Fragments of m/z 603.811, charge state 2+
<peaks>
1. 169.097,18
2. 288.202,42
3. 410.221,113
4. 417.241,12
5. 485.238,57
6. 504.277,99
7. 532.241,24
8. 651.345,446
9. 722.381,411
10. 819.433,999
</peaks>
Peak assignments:
y2	288.202
y3	417.241
y4	504.277
y5	651.345
y6	722.381
y7	819.433
y7 2+	410.221
b4	485.238
int(PA)	169.097
int(PAFSE)	532.241
What it could be:
#1 [Gln->pyro-Glu]-QLYPAFSEIR	confident
Elemental formula: C57H83N13O16 | Theoretical neutral mass: 1205.6081 Da | Bond coverage: 6 of 9 | Measured neutral mass: 1205.607 Da

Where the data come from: Organism(s): Physcomitrium patens. The sample was digested using trypsin. MS instrument: LTQ Orbitrap Velos.